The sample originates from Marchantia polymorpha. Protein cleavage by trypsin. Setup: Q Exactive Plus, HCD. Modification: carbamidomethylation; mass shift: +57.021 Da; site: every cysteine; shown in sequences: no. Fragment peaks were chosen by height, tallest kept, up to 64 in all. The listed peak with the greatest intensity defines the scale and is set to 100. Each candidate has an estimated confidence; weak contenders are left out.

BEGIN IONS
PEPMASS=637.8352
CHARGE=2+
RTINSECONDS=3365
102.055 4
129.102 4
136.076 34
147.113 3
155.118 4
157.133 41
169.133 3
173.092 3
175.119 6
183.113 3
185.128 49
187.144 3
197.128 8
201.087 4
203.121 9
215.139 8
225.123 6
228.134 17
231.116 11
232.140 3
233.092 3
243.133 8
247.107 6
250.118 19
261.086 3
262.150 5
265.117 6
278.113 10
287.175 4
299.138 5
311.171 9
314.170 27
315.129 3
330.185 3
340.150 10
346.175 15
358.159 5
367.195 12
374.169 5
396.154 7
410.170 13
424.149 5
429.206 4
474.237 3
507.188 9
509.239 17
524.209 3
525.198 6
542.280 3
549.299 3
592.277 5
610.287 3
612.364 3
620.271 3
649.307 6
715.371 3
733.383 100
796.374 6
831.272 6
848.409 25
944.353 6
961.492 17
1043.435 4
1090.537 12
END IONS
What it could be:
1. ALELDPSSTSVR [99%]
Modifications: none | Monoisotopic mass: 1273.6514 Da | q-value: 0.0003 | Residues the ladder does not order: A1-L2, P6-S7, S8-V11
Peak annotations: 733.383 y7; 185.128 b2; 157.133 a2; 314.170 b3; 848.409 y8; 961.492 y9; 367.195 y7 2+; 1090.537 y10; 340.150 internal-ELD-H2O; 243.133 internal-LE; 215.139 internal-LE-CO; 175.119 y1; 225.123 internal-LE-H2O; 358.159 internal-ELD; 102.055 imm E; 542.280 b5; 549.299 y5; 715.371 y7-H2O